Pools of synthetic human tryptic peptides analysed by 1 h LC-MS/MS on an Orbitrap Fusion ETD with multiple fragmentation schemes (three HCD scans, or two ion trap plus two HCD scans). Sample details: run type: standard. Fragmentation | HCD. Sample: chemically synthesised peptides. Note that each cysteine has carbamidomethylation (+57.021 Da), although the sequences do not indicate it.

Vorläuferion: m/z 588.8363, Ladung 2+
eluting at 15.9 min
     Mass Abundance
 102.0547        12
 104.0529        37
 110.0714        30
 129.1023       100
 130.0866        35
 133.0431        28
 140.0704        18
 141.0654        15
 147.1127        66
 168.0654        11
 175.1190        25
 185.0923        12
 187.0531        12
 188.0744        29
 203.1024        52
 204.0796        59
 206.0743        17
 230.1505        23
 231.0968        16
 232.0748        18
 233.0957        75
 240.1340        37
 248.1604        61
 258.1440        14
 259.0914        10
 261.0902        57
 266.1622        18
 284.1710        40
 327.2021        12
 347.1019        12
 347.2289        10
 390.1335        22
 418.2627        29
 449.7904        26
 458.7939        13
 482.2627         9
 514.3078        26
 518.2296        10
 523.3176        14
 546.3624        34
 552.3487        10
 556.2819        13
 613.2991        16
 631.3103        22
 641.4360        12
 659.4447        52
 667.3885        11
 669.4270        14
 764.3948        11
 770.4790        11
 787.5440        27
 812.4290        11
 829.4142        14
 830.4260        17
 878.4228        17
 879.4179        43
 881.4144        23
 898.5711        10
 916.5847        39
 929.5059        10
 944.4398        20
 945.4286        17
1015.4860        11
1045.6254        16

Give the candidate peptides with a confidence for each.
MEEKLKAVTK
Certainty: 99%
Also possible: none close

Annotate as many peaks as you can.
* 102.0547 = E immonium
* 104.0529 = M immonium
* 129.1023 = y1-H2O
* 130.0866 = y1-NH3
* 147.1127 = y1
* 230.1505 = y2-H2O
* 231.0968 = int. EE-CO
* 233.0957 = a2
* 240.1340 = int. EK-H2O
* 248.1604 = y2
* 258.1440 = int. EK
* 259.0914 = int. EE
* 261.0902 = b2
* 347.2289 = y3
* 390.1335 = b3
* 418.2627 = y4
* 449.7904 = y8-H2O++
* 458.7939 = y8++
* 514.3078 = y9-H2O++
* 518.2296 = b4
* 523.3176 = y9++
* 546.3624 = y5
* 613.2991 = b5-H2O
* 631.3103 = b5
* 641.4360 = y6-H2O
* 659.4447 = y6
* 787.5440 = y7
* 812.4290 = b7-H2O
* 898.5711 = y8-H2O
* 916.5847 = y8
* 929.5059 = b8
* 1045.6254 = y9